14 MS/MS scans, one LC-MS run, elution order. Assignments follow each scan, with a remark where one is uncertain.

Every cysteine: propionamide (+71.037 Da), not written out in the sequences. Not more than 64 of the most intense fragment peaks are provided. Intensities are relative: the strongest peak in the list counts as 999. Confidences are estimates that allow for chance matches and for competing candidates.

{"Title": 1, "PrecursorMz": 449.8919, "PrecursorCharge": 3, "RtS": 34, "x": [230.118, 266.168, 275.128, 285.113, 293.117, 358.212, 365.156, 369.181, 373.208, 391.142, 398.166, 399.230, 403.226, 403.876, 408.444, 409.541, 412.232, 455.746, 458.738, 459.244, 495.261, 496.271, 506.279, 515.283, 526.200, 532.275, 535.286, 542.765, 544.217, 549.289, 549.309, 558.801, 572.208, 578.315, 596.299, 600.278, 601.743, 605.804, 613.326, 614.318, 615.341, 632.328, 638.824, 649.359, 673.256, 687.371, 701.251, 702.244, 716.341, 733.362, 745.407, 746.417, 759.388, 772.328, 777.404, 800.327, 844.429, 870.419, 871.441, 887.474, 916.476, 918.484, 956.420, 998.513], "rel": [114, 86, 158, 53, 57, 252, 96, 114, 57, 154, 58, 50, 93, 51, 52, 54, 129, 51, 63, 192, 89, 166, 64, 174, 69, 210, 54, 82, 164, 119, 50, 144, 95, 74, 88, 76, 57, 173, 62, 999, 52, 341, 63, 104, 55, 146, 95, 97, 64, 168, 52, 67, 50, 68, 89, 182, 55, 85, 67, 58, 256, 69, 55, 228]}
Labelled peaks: 358.21 y4, 495.26 y5 +H, 632.33 y6 +H, 745.41 y7 +I, 373.21 y7 2+, 916.48 y9 +GN, 458.74 y9 2+, 515.28 y10 2+ +L, 558.80 y11 2+ +S, 716.34 b7, 578.32 y12-H2O 2+
Top hit: CGSLGNIHHKPGG (high)
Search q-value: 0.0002
Source protein: Microtubule-associated protein tau (MAPT, P10636)
Position in protein: 639-651
Taxon: Homo sapiens
Order taken from the database: C1-G2, G5-N6, K10-G13

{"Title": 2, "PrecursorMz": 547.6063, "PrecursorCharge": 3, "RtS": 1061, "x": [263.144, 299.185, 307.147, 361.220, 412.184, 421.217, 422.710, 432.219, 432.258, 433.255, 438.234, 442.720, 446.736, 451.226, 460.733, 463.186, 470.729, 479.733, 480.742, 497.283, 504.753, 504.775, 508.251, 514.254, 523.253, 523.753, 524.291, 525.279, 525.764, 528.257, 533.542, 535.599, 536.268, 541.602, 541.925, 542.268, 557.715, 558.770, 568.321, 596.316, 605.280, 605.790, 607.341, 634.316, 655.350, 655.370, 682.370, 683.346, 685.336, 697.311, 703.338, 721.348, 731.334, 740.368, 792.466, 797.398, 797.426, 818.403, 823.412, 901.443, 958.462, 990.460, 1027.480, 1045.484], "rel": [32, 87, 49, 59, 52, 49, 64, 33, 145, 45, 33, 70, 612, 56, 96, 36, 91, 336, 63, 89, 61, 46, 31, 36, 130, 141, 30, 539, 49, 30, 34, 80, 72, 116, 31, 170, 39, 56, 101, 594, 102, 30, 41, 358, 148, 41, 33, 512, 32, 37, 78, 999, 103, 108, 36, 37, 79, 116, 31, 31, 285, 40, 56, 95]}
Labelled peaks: 361.22 y3 +VSR, 432.26 y4 +A, 634.32 y6 +SD, 721.35 y7 +S, 818.40 y8 +P, 901.44 y9 +T[-18.0106], 451.23 y9 2+, 958.46 y10 +G, 479.73 y10 2+, 1045.48 y11 +S, 523.25 y11 2+, 558.77 y12 2+ +A, 299.19 b3 +RAA, 525.28 b5 +PE, 263.14 b5 2+, 596.32 b6 +A, 683.35 b7 +S, 740.37 b8 +G, 823.41 b9 +T[-18.0106], 460.73 b10 2+ +P, 605.28 b13 2+ +SSD, 703.34 y7-H2O, 470.73 y10-H2O 2+, 1027.48 y11-H2O, 508.25 b5-NH3, 990.46 b11-NH3, 497.28 a5, 568.32 a6, 655.35 a7, 541.60 parent-H2O 3+, 541.93 parent-NH3 3+, 523.75 y11 2+ isotope
Top hit: RAAPEASGT[-18.0106]PSSDAVSR (fairly high)
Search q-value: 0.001
Source protein: Coronin-1A (CORO1A, P31146)
Position in protein: 416-432
Taxon: Homo sapiens
Order taken from the database: R1-A3, P4-E5, S12-D13, V15-R17

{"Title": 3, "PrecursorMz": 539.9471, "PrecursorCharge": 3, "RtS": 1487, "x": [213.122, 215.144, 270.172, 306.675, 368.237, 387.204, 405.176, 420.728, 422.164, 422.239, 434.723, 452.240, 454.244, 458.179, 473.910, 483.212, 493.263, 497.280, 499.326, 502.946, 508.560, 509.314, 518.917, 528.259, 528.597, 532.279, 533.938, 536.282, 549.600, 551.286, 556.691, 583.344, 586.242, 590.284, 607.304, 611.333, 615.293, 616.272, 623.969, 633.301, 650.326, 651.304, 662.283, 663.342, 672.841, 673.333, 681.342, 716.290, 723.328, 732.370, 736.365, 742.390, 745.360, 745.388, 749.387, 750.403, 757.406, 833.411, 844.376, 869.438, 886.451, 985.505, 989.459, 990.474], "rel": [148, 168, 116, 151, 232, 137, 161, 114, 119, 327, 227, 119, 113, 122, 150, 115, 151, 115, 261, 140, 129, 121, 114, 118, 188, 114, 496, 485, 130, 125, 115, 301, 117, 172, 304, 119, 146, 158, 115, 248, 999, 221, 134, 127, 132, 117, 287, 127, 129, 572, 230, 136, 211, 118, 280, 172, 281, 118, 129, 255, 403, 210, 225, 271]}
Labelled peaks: 422.24 y3 +FQK, 536.28 y4 +N, 633.30 y5 +N[-17.0265], 732.37 y6 +V, 745.36 y12 2+, 499.33 b4, 757.41 b6 +EE, 886.45 b7 +E, 985.51 b8 +V, 493.26 b8 2+, 736.37 b12 2+, 616.27 y5-NH3, 844.38 y7-NH3, 611.33 b5-NH3, 869.44 b7-NH3, 434.72 b7-H2O 2+, 590.28 b10-NH3 2+, 533.94 parent-H2O 3+
Top hit: KKELEEEVN[-17.0265]NFQK (medium); alternatively KKELEEEVNN[-17.0265]FQK (very low)
Source protein: Septin-11 (SEPTIN11, Q9NVA2)
Position in protein: 385-397
Taxon: Homo sapiens

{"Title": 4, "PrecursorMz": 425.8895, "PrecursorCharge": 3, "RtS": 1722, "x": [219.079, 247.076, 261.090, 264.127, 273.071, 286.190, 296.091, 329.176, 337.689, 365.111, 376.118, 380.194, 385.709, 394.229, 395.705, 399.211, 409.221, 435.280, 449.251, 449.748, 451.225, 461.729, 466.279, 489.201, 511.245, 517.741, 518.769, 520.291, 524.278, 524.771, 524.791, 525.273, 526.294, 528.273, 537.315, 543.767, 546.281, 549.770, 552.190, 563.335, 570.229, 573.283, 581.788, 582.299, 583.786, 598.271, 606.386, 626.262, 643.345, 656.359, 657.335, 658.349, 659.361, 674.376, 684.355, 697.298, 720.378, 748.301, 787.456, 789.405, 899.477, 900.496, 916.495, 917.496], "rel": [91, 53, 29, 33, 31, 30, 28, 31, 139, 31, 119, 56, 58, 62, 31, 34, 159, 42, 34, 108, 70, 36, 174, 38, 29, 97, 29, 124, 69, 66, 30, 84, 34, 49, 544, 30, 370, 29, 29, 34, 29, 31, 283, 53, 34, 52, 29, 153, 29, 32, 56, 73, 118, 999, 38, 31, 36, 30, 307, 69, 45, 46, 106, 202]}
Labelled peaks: 466.28 y3 +YRK, 537.32 y4 +A, 674.38 y5 +H, 337.69 y5 2+, 787.46 y6 +I, 394.23 y6 2+, 916.50 y7 +E, 524.28 y8 2+ +M, 581.79 y9 2+ +D, 489.20 b4, 286.19 y2-NH3, 449.25 y3-NH3, 520.29 y4-NH3, 657.34 y5-NH3, 329.18 y5-NH3 2+, 899.48 y7-NH3, 449.75 y7-H2O 2+, 573.28 y9-NH3 2+, 219.08 int DM-CO, 247.08 int DM, 261.09 int ME, 376.12 int DME, 380.19 int EIH
Top hit: LDMEIHAYRK (high)
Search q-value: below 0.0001
Source protein: Prelamin-A/C (LMNA, P02545)
Position in protein: 369-378
Taxon: Homo sapiens
Order taken from the database: Y8-K10

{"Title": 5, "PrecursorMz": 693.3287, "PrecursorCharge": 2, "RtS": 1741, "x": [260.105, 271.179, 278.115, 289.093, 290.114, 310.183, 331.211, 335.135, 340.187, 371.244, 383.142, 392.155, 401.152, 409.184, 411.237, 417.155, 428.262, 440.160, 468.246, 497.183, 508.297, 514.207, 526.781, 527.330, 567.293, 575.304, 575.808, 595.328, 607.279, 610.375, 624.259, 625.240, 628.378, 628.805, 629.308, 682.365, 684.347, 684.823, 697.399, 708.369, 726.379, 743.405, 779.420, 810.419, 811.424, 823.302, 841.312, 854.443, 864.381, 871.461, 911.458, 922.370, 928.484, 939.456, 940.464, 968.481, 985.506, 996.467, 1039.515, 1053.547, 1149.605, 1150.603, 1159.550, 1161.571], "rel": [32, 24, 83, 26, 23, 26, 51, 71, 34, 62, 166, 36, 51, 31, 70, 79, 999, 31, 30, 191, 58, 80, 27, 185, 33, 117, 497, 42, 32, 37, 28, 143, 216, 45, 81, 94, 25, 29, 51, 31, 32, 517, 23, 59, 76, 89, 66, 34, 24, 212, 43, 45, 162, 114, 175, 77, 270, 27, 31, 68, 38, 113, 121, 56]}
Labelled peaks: 331.21 y3 +GVR, 428.26 y4 +P, 527.33 y5 +V, 628.38 y6 +T, 743.41 y7 +N[+0.9840], 871.46 y8 +Q, 928.48 y9 +G, 985.51 y10 +G, 1159.55 y11 +C, 628.81 y12 2+ +P, 401.15 b3 +EPC, 411.24 y4-NH3, 726.38 y7-NH3, 854.44 y8-NH3, 911.46 y9-NH3, 968.48 y10-NH3, 383.14 b3-H2O, 440.16 b4-H2O, 497.18 b5-H2O, 625.24 b6-H2O, 841.31 b8-H2O, 417.16 int CGGQ, 514.21 int PCGGQ
Top hit: EPCGGQN[+0.9840]TVPGVR (high)
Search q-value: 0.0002
Source protein: Hyaluronan and proteoglycan link protein 1 (HAPLN1, P10915)
Position in protein: 224-236
Taxon: Homo sapiens
Order taken from the database: G11-R13

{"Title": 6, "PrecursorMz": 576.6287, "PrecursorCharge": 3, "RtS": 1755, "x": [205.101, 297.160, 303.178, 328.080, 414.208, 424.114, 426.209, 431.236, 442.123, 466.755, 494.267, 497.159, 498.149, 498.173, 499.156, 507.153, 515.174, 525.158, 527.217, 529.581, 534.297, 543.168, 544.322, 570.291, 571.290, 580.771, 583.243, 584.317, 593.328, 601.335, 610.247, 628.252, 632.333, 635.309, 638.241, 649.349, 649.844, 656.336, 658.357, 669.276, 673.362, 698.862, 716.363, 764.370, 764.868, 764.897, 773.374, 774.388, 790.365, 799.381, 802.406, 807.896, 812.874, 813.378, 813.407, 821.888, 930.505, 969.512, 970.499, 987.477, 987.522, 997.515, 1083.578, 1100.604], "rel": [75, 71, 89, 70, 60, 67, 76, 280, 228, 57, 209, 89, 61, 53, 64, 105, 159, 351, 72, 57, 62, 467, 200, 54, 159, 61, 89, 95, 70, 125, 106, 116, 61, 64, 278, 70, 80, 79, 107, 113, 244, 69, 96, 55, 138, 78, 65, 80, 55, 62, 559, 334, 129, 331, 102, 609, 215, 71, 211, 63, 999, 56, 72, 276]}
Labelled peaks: 303.18 y2 +QR, 431.24 y3 +Q, 544.32 y4 +I, 673.36 y5 +E, 802.41 y6 +E, 930.51 y7 +K, 987.52 y8 +G, 494.27 y8 2+, 1100.60 y9 +I, 601.34 y10 2+ +T, 658.36 y11 2+ +N, 773.37 y13 2+ +DD, 807.90 y14 2+ +S[-18.0106], 527.22 b5, 628.25 b6 +T, 414.21 y3-NH3, 656.34 y5-NH3, 969.51 y8-H2O, 970.50 y8-NH3, 1083.58 y9-NH3, 649.35 y11-H2O 2+, 649.84 y11-NH3 2+, 764.37 y13-H2O 2+, 764.87 y13-NH3 2+, 799.38 y14-NH3 2+, 610.25 b6-H2O
Top hit: LS[-18.0106]DDNTIGKEEIQQR (very low); alternatively LSD[-18.0106]DNTIGKEEIQQR (very low); alternatively LSDD[-18.0106]NTIGKEEIQQR (very low)
Source protein: Spectrin alpha chain, non-erythrocytic 1 (SPTAN1, Q13813)
Position in protein: 1830-1844
Taxon: Homo sapiens

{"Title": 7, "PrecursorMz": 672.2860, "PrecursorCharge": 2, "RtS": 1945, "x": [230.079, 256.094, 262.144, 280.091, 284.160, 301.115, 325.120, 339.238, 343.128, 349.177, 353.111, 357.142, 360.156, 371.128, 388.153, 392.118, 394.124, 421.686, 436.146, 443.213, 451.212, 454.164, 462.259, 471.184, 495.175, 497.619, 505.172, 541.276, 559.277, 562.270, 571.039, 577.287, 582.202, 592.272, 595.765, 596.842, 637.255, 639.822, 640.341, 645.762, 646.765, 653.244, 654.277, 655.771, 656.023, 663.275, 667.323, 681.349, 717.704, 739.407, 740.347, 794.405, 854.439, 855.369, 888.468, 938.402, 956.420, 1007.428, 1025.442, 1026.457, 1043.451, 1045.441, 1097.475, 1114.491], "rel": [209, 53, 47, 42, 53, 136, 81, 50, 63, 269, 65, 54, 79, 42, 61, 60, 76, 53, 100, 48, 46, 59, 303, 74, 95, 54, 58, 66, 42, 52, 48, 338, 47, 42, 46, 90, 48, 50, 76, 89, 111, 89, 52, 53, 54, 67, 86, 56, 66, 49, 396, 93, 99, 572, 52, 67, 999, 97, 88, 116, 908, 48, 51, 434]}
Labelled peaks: 262.14 y2 +DK, 349.18 y3 +S, 462.26 y4 +L, 577.29 y5 +D, 740.35 y6 +Y, 855.37 y7 +D, 956.42 y8 +T, 1043.45 y9 +S, 1114.49 y10 +A, 230.08 b2 +N[+0.9840]N, 301.12 b3 +A, 388.15 b4 +S, 559.28 y5-H2O, 938.40 y8-H2O, 1025.44 y9-H2O, 1097.48 y10-NH3, 371.13 b4-NH3, 471.18 b5-H2O, 360.16 a4, 663.28 parent-H2O 2+, 394.12 int DYD, 495.18 int TDYD
Top hit: N[+0.9840]NASTDYDLSDK (medium); alternatively NN[+0.9840]ASTDYDLSDK (very low)
Source protein: Large ribosomal subunit protein uL3 (RPL3, P39023)
Position in protein: 301-312
Taxon: Homo sapiens

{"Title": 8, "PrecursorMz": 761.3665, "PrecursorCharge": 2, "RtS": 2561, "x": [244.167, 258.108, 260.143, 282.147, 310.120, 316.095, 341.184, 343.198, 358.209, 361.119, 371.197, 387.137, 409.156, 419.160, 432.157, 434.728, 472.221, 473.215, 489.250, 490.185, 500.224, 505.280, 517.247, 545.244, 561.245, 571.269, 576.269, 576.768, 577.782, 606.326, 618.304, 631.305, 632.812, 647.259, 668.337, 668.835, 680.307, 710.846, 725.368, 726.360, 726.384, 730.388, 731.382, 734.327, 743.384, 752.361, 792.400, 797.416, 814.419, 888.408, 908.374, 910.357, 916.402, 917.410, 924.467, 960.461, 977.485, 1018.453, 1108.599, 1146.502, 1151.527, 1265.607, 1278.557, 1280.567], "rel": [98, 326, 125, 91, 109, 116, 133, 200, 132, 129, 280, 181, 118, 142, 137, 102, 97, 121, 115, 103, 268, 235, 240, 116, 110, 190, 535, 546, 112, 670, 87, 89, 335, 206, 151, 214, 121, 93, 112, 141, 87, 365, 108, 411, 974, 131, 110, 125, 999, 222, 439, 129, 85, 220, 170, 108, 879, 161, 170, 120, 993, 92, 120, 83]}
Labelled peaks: 244.17 y2 +PK, 358.21 y3 +N, 505.28 y4 +F, 606.33 y5 +T, 743.38 y6 +H, 814.42 y7 +A, 977.49 y8 +Y, 489.25 y8 2+, 1151.53 y9 +C, 576.27 y9 2+, 632.81 y10 2+ +L, 668.34 y11 2+ +A, 258.11 b3 +ADA, 371.20 b4 +L, 545.24 b5 +C, 916.40 b8 +YAH, 1278.56 b11 +TFN, 341.18 y3-NH3, 725.37 y6-H2O, 726.36 y6-NH3, 960.46 y8-NH3, 500.22 b9-H2O 2+, 1146.50 b10-H2O, 343.20 a4, 517.25 a5, 888.41 a8, 752.36 parent-H2O 2+, 409.16 int CYA, 473.22 int YAHT, 576.77 y9 2+ isotope, 668.84 y11 2+ isotope
Top hit: ADALCYAHTFNPK (high)
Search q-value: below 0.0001
Source protein: Cytosol aminopeptidase (LAP3, P28838)
Position in protein: 372-384
Taxon: Homo sapiens
Order taken from the database: A1-D2, P12-K13

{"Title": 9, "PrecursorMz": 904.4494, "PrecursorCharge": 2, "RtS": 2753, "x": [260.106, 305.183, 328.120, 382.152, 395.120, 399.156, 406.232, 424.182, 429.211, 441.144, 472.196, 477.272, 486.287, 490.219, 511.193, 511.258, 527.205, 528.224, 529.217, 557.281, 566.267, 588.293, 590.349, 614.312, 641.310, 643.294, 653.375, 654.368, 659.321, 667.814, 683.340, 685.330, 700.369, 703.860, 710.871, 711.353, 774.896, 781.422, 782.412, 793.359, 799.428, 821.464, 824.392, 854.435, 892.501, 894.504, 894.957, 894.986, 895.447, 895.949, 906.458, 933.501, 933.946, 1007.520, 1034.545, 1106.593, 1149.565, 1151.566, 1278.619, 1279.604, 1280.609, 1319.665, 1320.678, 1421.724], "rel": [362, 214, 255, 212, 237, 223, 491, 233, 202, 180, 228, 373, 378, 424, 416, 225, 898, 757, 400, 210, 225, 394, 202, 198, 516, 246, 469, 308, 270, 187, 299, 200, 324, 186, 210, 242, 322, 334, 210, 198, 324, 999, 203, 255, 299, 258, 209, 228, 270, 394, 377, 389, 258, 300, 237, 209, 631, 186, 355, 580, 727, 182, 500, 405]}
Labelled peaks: 305.18 y3 +GTK, 406.23 y4 +T, 477.27 y5 +A, 590.35 y6 +I, 933.50 y9 +TQN, 1034.55 y10 +T, 1149.57 y11 +N[+0.9840], 1319.67 y13 +GL, 710.87 y14 2+ +T, 774.90 y15 2+ +Q, 260.11 b3 +GAM, 659.32 b7, 528.22 b6-H2O, 529.22 b6-NH3, 641.31 b7-H2O, 895.45 parent-H2O 2+, 895.95 parent-NH3 2+
Top hit: GAMQTGLN[+0.9840]TTQNIATGTK (high)
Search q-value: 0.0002
Source protein: Perilipin-4 (PLIN4, Q96Q06)
Position in protein: 416-433
Taxon: Homo sapiens
Order taken from the database: G1-M3, G6-L7, T10-N12, G16-K18

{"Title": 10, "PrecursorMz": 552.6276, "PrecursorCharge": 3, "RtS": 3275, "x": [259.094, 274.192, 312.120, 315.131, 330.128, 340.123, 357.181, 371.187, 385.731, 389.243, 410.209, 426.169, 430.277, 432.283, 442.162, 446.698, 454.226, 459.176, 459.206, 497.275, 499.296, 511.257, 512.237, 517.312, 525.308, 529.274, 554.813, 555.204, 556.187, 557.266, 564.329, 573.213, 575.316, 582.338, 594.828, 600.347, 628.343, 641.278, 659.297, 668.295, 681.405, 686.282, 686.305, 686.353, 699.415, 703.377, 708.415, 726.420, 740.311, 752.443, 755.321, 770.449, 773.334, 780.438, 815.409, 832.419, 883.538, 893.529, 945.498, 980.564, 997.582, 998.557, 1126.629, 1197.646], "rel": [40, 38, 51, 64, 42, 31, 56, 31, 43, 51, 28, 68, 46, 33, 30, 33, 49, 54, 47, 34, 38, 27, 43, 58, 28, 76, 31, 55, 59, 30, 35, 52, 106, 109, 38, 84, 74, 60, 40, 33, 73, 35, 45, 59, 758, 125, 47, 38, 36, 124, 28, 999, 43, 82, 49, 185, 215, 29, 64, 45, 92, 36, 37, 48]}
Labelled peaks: 274.19 y2 +VR, 430.28 y4 +GV, 517.31 y5 +S, 600.35 y6 +T[-18.0106], 699.42 y7 +V, 770.45 y8 +A, 385.73 y8 2+, 883.54 y9 +I, 997.58 y10 +N, 499.30 y10 2+, 1126.63 y11 +E, 1197.65 y12 +A, 459.21 b4, 659.30 b6 +AE, 773.33 b7 +N, 582.34 y6-H2O, 681.41 y7-H2O, 752.44 y8-H2O, 980.56 y10-NH3, 554.81 y11-H2O 2+, 512.24 b5-H2O, 641.28 b6-H2O, 755.32 b7-H2O, 259.09 int EE, 312.12 int EEA-H2O, 315.13 int AEN, 330.13 int EEA, 459.18 int EEAE
Top hit: TVEEAENIAVT[-18.0106]SGVVR (fairly high)
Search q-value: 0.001
Source protein: Gamma-synuclein (SNCG, O76070)
Position in protein: 81-96
Taxon: Homo sapiens
Order taken from the database: T1-E4, G13-V14, V15-R16

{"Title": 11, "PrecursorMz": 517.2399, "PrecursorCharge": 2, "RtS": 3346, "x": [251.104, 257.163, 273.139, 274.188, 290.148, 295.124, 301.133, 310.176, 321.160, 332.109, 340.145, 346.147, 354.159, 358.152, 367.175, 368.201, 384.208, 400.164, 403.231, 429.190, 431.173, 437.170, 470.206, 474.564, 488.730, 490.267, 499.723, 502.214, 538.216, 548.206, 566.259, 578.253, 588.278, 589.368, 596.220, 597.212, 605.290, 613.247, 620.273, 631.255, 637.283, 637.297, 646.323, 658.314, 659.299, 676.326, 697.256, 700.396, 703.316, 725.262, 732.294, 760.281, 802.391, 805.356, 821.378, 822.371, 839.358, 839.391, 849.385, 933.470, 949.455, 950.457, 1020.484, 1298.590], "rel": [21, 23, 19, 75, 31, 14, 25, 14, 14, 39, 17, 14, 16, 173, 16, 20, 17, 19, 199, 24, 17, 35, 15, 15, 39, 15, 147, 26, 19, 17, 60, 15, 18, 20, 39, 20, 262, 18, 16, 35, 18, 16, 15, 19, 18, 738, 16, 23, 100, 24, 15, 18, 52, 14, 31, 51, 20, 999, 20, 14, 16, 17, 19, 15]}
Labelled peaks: 274.19 y2 +VR, 403.23 y3 +E, 605.29 y5 +SD, 676.33 y6 +A, 839.39 y7 +Y, 488.73 y8 2+ +H, 358.15 b3 +GHY, 429.19 b4 +A, 631.26 b6 +SD, 257.16 y2-NH3, 658.31 y6-H2O, 659.30 y6-NH3, 821.38 y7-H2O, 822.37 y7-NH3, 340.15 b3-H2O, 332.11 int SDE, 437.17 int YASD
Top hit: GHYASDEVR (high)
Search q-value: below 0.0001
Source protein: Spectrin alpha chain, non-erythrocytic 1 (SPTAN1, Q13813)
Position in protein: 431-439
Taxon: Homo sapiens
Order taken from the database: S5-D6, V8-R9

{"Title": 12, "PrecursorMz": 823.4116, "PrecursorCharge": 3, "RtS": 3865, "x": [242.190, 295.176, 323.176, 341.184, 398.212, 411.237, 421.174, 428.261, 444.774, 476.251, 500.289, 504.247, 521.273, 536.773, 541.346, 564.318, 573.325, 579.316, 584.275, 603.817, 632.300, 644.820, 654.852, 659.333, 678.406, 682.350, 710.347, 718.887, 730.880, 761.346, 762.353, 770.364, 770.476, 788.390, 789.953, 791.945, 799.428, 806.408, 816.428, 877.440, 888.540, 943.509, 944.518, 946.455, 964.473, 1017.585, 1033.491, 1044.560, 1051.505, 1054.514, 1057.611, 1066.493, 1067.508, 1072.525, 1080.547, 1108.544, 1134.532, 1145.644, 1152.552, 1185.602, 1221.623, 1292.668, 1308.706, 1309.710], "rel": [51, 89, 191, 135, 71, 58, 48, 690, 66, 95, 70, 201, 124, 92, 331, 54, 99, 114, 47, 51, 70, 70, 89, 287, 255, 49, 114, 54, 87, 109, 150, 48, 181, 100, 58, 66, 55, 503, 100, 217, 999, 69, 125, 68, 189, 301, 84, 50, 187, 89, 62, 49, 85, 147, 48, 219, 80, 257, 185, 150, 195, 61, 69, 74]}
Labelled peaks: 659.33 y6, 806.41 y7 +F, 877.44 y8 +A, 964.47 y9 +S, 1051.51 y10 +S, 1152.55 y11 +T, 242.19 b2 +LK, 799.43 b7, 1072.53 b10 +ADS, 536.77 b10 2+, 1185.60 b11 +L, 788.39 y7-H2O, 946.46 y9-H2O, 1033.49 y10-H2O, 1134.53 y11-H2O, 1054.51 b10-H2O, 421.17 int SAFD
Top hit: LKDLNSQADSLMTSSAFDT[-18.0106]SQVK (very low); alternatively LKDLNSQADSLMTSSAFDTS[-18.0106]QVK (very low); alternatively LKDLNSQADSLMTSSAFD[-18.0106]TSQVK (very low)

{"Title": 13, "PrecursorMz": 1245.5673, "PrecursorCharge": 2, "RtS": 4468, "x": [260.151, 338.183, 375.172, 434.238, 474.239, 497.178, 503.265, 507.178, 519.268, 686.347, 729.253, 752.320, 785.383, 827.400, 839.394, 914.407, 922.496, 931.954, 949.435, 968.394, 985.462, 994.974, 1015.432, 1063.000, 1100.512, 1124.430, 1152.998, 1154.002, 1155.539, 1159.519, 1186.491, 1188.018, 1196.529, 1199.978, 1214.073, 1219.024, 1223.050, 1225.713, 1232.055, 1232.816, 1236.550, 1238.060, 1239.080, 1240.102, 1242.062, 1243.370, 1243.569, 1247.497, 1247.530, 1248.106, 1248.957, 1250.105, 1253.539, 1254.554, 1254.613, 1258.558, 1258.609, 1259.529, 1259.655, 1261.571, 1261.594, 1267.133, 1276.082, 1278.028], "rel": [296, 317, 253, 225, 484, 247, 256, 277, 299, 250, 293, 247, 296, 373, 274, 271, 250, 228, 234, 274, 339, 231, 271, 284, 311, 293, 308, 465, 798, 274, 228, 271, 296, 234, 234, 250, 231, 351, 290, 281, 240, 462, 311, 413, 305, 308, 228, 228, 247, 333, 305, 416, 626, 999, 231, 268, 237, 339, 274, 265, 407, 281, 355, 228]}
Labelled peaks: 839.39 y6, 1155.54 y10, 1254.61 y11 +V, 474.24 b4, 1236.55 parent-H2O 2+
Top hit: VSCLGVTDDGM[+15.9949]AVATGSW[+15.9949]DSFLR (very low)

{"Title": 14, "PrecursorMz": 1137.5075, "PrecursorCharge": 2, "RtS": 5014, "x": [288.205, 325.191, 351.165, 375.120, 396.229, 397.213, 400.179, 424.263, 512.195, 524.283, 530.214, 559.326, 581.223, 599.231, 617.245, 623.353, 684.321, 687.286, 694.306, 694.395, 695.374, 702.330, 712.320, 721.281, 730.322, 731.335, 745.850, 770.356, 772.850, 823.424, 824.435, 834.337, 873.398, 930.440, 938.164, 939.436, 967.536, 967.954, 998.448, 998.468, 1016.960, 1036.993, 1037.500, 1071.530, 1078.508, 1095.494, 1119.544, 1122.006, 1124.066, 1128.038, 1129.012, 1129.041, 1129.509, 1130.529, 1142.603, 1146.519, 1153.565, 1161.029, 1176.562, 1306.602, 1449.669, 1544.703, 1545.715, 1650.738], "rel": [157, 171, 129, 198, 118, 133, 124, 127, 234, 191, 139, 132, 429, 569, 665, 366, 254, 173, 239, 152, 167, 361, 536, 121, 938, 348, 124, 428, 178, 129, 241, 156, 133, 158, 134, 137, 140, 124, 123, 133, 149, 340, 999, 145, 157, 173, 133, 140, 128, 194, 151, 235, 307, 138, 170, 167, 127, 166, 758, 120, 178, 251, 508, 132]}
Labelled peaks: 288.21 y2 +LR, 770.36 y6, 998.47 y8 +LD, 1544.70 y13, 930.44 y16 2+ +DSL, 530.21 b5, 617.25 b6 +S, 1129.51 b11, 599.23 b6-H2O, 712.32 b7-H2O, 1129.01 parent-NH3 2+
Top hit: ELGDDSLPSSQFLDGM[+15.9949]N[+0.9840]YLR (medium); alternatively ELGDDSLPSSQFLDGM[+15.9949]NYLR[+0.9840] (very low)

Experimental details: The sample was obtained from Homo sapiens. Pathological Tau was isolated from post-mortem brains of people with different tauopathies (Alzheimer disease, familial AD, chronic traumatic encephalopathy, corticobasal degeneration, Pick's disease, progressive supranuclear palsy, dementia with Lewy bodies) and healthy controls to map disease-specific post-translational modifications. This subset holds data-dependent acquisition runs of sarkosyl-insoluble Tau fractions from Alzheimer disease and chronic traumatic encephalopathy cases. The sample: material: cerebral cortex; clinical group: Alzheimer disease; extract: sarkosyl-insoluble fraction. The digestion used trypsin. The peptides were measured on timsTOF Pro.